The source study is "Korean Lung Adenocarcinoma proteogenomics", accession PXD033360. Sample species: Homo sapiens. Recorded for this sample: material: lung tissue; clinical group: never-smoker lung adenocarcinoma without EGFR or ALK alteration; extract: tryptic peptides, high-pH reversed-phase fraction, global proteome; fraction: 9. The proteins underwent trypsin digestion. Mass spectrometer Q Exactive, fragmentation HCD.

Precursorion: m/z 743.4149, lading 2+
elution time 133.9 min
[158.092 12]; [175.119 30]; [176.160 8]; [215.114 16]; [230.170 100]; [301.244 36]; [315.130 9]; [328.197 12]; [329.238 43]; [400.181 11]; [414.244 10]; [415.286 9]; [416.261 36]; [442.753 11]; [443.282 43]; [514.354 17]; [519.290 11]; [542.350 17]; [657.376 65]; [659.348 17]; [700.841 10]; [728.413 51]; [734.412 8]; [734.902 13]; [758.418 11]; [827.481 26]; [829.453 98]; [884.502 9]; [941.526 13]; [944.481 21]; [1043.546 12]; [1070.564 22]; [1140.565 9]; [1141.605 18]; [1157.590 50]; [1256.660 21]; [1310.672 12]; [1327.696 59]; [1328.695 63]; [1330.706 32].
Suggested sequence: [+229.1629]-VNVDAVGGEALGR
P(correct): 99%
Formula: C60[13C]4H109N18[15N]O21
Precursor mass error: +0.2 ppm
Bond coverage: 11 of 12
From protein: Hemoglobin subunit delta (HBD, P02042)
Precursor neutral mass: 1484.815 Da
Residues the ladder does not order: L11-G12
Matched peaks: y1-NH3 at 158.092 | y1 at 175.119 | y2-NH3 at 215.114 | tag ion at 230.170 | a1 at 301.244 | int(GGEA) at 315.130 | y3-NH3 at 328.197 | b1 at 329.238 | int(NVDA) at 400.181 | a2 at 415.286 | y4 at 416.261 | b2 at 443.282 | a3 at 514.354 | b3 at 542.350 | b4 at 657.376 | y7 at 659.348 | b5 at 728.413 | prec-H2O++ at 734.412 | prec-NH3++ at 734.902 | y8 at 758.418 | b6 at 827.481 | y9 at 829.453 | b7 at 884.502 | b8 at 941.526 | y10 at 944.481 | y11 at 1043.546 | b9 at 1070.564 | y12-NH3 at 1140.565 | b10 at 1141.605 | y12 at 1157.590